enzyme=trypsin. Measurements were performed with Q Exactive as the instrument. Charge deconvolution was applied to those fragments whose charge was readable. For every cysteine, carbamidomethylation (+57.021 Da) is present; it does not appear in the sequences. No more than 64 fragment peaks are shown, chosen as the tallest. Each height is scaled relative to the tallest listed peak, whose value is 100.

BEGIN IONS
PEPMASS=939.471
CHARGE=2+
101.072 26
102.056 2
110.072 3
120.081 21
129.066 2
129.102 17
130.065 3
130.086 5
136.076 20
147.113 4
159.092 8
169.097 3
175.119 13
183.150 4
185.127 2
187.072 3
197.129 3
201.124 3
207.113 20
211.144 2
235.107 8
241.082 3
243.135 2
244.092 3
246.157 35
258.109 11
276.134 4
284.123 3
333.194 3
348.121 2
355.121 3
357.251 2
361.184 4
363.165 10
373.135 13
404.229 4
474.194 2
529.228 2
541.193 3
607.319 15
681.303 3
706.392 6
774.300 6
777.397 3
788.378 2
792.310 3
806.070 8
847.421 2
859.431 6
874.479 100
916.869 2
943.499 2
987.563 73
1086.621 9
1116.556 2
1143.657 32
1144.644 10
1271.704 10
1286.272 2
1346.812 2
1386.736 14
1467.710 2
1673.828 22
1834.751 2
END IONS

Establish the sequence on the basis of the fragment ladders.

The precursor m/z of 939.471 at charge 2+ translates to a neutral mass of 1876.927 Da.

y fragments, read from the C-terminus, starting with one water and one proton (19.018):
y1 175.119: +156.101 = R
y2 246.157: +71.038 = A
y3 361.184: +115.027 = D
y5 607.319: +246.135 = possibly F + V (order not shown)
y6 706.392: +99.073 = V
y8 874.479: +168.087 = possibly A + P (order not shown)
y9 987.563: +113.084 = L/I
y10 1086.621: +99.058 = V
y11 1143.657: +57.036 = G
y12 1271.704: +128.047 = Q
y13 1386.736: +115.032 = D
Remaining mass between the last y ion and MH+: 491.20 = a gap (residues unknown)

b series, reading in from the N-terminus, initial value a proton (1.007):
b2 235.107: +234.100 = possibly A + Y, or F + S, or H + P (order not shown)
b3 363.165: +128.058 = Q
b ion 792.310: +429.145 = a gap (residues unknown)

b 363.165 plus y 1386.736 differs from the neutral mass plus two protons by 129.04 = E

Putting the steps together: {234.100}QEDQGVL{168.087}V{246.135}DAR. This is not a full sequence. Mass does not tell L from I, so L stands for either.

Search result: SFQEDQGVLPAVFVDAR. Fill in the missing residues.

234.100 = SF (calculated 234.100)
168.087 = PA (calculated 168.090)
246.135 = FV (calculated 246.137)
Peptide mass: 1876.932 Da (calculated).

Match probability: 99%
Ion assignments:
* 874.479 = y8
* 987.563 = y9
* 246.157 = y2
* 1143.657 = y11
* 101.072 = immonium Q
* 120.081 = immonium F
* 207.113 = a2
* 607.319 = y5
* 1386.736 = y13
* 373.135 = int QED
* 175.119 = y1
* 258.109 = int QE
* 1271.704 = y12
* 363.165 = b3
* 1086.621 = y10
* 235.107 = b2
* 774.300 = b7-H2O
* 706.392 = y6
* 276.134 = int FQ
* 183.150 = int LP-CO
* 361.184 = y3
* 792.310 = b7
* 169.097 = int PA
* 187.072 = int DA
* 244.092 = int DQ
* 102.056 = immonium E
* 211.144 = int LP
* 474.194 = b4-H2O